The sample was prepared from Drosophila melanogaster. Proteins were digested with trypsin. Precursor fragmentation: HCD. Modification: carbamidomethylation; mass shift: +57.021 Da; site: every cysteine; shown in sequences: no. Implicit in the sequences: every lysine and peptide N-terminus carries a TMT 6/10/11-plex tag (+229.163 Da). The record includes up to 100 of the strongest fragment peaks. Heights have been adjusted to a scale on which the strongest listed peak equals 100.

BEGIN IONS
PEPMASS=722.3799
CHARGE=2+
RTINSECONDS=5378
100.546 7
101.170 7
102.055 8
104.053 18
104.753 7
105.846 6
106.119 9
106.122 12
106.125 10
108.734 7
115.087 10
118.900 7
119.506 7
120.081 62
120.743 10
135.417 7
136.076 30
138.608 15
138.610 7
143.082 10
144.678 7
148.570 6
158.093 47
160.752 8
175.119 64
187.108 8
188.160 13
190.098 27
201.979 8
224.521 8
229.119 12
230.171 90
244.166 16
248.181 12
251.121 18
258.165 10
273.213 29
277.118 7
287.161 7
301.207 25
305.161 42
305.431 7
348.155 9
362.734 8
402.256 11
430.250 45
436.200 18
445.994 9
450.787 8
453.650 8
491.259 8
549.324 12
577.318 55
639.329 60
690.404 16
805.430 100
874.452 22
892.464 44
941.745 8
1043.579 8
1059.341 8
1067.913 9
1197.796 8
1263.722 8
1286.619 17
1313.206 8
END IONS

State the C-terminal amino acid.
Arginine, written R.

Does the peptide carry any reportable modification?
No, none.

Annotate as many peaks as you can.
175.119 -> y1 +R | 639.329 -> y5 | 301.207 -> b1 +A | 430.250 -> b2 +E | 577.318 -> b3 +F | 690.404 -> b4 +L | 805.430 -> b5 +D | 892.464 -> b6 +S | 158.093 -> y1-NH3 | 305.161 -> y2-NH3 | 436.200 -> y3-NH3 | 874.452 -> b6-H2O | 273.213 -> a1 | 402.256 -> a2 | 549.324 -> a3 | 187.108 -> int SV | 229.119 -> int LD | 277.118 -> int EF | 102.055 -> imm. E | 104.053 -> imm. M | 120.081 -> imm. F | 230.171 -> whole tag

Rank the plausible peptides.
AEFLDSVMFR
Confidence: secure, 99%
Alternative assignments: none close

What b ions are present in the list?
b1, b2, b3, b4, b5 and b6.